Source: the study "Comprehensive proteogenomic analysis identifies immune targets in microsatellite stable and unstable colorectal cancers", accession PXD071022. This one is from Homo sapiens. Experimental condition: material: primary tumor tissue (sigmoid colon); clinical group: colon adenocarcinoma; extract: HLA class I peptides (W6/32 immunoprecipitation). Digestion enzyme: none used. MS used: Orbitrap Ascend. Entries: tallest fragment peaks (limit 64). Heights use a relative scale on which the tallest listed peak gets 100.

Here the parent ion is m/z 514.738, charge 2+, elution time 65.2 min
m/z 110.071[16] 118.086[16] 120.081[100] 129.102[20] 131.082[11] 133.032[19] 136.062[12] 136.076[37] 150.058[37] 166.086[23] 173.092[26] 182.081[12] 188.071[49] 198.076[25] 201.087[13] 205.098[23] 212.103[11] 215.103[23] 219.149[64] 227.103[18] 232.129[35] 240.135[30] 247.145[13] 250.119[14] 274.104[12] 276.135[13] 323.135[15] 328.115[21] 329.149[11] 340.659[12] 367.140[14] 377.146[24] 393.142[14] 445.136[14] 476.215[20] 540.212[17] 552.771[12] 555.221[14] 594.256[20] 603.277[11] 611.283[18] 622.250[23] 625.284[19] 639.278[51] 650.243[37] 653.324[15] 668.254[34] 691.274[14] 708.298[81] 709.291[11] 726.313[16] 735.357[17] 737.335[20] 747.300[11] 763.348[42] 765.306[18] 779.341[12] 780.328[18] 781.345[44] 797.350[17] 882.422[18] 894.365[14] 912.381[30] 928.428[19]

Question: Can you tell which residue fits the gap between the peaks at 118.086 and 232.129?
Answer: The gap is 114.043, which matches asparagine (N), residue mass 114.043.

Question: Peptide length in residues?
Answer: Length: 9 residues.

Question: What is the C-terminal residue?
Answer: Valine (V)

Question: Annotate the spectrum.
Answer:
118.09  y1
232.13  y2
247.15  b2
476.22  b4
639.28  b5
726.31  b6
797.35  b7
215.10  y2-NH3
765.31  y7-NH3
912.38  y8-NH3
622.25  b5-NH3
708.30  b6-H2O
709.29  b6-NH3
779.34  b7-H2O
780.33  b7-NH3
894.37  b8-NH3
219.15  a2
611.28  a5
377.15  internal FDN
393.14  internal DNY
540.21  internal FDNY
120.08  immonium F
136.08  immonium Y

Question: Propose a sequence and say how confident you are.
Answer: VFDNYSANV
Match probability: 99%
Alternatives: none

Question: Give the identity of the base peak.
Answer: That peak, m/z 120.081, is immonium F: the immonium ion of phenylalanine.

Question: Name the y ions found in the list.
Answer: y1 and y2.